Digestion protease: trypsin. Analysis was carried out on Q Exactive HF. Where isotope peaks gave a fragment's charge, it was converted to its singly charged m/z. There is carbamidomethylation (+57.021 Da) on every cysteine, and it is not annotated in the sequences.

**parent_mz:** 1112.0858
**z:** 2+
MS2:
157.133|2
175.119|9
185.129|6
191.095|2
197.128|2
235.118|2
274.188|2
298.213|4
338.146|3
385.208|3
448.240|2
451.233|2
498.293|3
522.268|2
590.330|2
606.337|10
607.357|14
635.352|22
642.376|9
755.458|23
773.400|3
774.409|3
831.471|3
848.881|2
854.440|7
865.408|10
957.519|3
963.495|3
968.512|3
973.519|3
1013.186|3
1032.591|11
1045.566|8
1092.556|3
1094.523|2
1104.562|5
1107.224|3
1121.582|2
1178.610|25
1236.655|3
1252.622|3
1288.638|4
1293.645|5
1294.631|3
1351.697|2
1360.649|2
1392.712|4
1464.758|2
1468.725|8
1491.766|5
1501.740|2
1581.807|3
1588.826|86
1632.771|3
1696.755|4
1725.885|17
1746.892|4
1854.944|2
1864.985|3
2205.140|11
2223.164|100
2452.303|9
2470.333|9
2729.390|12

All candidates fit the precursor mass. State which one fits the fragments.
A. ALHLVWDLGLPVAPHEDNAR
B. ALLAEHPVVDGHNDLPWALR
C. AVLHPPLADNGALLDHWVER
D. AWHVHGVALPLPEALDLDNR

Option B.

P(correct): 99%
Fragment assignments:
157.13 a2
175.12 y1
185.13 b2
197.13 internal PV
235.12 internal HP
298.21 b3
338.15 internal AEH
451.23 internal LAEH
498.29 b5
607.36 a6
635.35 b6
642.38 y5
755.46 y6
831.47 b8
854.44 y15-H2O²⁺
963.50 y17²⁺
1045.57 b10
1104.56 y9-NH3
1121.58 y9
1178.61 y10
1293.65 y11
1392.71 y12
1468.73 b14
1491.77 y13
1581.81 b15
1588.83 y14
1725.89 y15
1854.94 y16
2223.16 precursor